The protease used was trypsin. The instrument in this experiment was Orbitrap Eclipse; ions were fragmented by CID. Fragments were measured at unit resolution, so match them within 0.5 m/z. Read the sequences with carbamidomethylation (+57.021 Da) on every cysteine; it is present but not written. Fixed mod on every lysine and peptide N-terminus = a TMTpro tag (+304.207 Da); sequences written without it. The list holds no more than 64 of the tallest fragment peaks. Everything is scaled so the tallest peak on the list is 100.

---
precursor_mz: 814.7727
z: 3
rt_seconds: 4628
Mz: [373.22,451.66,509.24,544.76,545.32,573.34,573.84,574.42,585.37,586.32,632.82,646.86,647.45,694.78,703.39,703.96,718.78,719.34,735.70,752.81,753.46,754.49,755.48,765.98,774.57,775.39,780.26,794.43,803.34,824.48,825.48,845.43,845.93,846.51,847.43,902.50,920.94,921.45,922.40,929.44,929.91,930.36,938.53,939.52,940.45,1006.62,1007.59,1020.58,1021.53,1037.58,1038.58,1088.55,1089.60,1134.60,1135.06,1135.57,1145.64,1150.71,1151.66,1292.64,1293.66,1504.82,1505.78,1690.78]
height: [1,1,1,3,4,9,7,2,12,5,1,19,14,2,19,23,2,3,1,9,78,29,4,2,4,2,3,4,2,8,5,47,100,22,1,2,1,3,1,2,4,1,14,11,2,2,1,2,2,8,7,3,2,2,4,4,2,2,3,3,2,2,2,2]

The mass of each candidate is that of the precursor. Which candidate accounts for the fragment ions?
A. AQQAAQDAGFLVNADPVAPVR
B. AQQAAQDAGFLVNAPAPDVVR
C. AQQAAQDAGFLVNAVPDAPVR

Choose B, AQQAAQDAGFLVNAPAPDVVR. b and y ions matched in the spectrum: 13 for A, 15 for B and 13 for C.

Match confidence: firm
Peak labels: 585.37 (y5) | 753.46 (y7) | 824.48 (y8) | 938.53 (y9) | 1037.58 (y10) | 1150.71 (y11) | 703.39 (b4) | 774.57 (b5) | 902.50 (b6) | 1088.55 (b8) | 1145.64 (b9) | 573.34 (b9(2+)) | 1292.64 (b10) | 646.86 (b10(2+)) | 1504.82 (b12) | 752.81 (b12(2+)) | 845.93 (b14(2+)) | 929.44 (b16(2+)) | 921.45 (y9-17) | 1020.58 (y10-17) | 586.32 (y5 13C) | 754.49 (y7 13C) | 775.39 (b5 13C) | 922.40 (y9-17 13C) | 1089.60 (b8 13C) | 1293.66 (b10 13C)